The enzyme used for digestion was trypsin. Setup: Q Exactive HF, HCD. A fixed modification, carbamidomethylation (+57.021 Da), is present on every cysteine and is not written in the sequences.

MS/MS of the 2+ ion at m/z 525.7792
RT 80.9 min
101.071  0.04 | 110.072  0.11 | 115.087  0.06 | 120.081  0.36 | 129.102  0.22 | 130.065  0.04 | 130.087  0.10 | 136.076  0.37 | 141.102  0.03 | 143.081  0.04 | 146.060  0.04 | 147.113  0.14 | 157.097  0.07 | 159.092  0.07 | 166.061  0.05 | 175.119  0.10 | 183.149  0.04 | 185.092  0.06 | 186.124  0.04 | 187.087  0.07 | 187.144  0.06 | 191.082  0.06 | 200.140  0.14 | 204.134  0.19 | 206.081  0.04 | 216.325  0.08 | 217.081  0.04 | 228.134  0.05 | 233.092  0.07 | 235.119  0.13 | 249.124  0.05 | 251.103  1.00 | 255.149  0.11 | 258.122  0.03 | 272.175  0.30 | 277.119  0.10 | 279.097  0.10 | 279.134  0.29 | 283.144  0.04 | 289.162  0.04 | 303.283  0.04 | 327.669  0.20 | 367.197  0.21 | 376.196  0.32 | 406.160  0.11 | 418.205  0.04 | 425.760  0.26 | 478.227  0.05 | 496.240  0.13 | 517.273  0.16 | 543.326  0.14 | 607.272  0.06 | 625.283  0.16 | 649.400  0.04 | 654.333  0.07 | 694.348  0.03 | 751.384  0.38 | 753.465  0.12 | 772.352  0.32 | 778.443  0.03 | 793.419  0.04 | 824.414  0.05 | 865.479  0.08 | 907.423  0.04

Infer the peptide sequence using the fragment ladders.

For the precursor at m/z 525.7792 in charge state 2+, the neutral mass is 1049.544 Da.

From the C-terminus, the y series, with water plus one proton (19.018) as its origin:
y1 175.119: +156.101 = R
y2 289.162: +114.043 = N
y3 418.205: +129.043 = E
y4 517.273: +99.068 = V
y5 654.333: +137.060 = H
y6 751.384: +97.051 = P
Remaining mass between the last y ion and MH+: 299.17 = maybe L/I + W; order not shown

Partial sequence: {299.17}PHVENR.

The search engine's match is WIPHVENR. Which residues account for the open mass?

WI accounts for the 299.17 gap (calc. 299.163).
Its calculated mass is 1049.541 Da, and the precursor gives 1049.544.

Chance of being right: 0.99
Peak annotations:
ion	m/z
y1	175.12
y2	289.16
y3	418.21
y4	517.27
y5	654.33
y5 2+	327.67
y6	751.38
y6 2+	376.20
a2	272.18
Imm-H	110.07
Imm-W	159.09